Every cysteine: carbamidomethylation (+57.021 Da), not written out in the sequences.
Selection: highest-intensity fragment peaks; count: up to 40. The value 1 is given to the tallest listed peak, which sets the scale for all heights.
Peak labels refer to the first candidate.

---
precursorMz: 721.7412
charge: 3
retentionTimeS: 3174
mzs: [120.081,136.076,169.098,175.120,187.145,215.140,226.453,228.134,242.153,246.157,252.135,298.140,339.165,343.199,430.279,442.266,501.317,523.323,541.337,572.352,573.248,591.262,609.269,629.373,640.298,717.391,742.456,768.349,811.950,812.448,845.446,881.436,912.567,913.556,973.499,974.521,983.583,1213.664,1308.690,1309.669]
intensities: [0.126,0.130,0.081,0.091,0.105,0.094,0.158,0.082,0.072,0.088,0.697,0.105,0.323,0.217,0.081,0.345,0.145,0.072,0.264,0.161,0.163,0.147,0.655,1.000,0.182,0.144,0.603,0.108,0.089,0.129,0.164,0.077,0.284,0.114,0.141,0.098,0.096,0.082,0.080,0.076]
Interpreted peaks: 175.12 y1, 246.16 y2, 430.28 y4, 501.32 y5, 572.35 y6, 629.37 y7, 742.46 y8, 912.57 y10, 811.95 y18(2+), 215.14 b2, 343.20 b3, 442.27 b4, 541.34 b5, 1308.69 b14, 523.32 b5-H2O, 187.15 a2, 169.10 internal PA, 228.13 internal QV, 242.15 internal LQ, 298.14 internal PAE, 812.45 y18(2+) isotope
ID: TLQVVPAELGGDAGLIGAAALAR
Estimated confidence: secure, 99%
Runners-up: none in contention
Modifications: none
Theoretical neutral mass: 2162.2059 Da
Precursor error: -1.9 ppm
Share of listed intensity explained: 53%
Bond coverage: 13 of 22
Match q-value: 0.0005
Residues whose order the peaks leave open: T1-L2, P6-A13, A20-L21

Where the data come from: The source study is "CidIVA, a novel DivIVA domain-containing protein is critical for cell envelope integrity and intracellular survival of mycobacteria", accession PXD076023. The study examines the function of DivIVA-domain proteins of Mycobacterium smegmatis, here the interaction partners of Msm5083 in lipid biogenesis. Anti-FLAG immunoprecipitates from a strain expressing 3XFLAG-tagged Msm5083 and from a control strain carrying the empty 3XFLAG vector, both grown 12 h, were compared in four biological replicates each. Conditions of this sample: organism: Mycobacterium smegmatis; material: cell lysate immunoprecipitate; treatment: anti-FLAG pull-down; time: 12 h growth. Protein digestion was performed with trypsin. Fragmentation: HCD; instrument: orbitrap.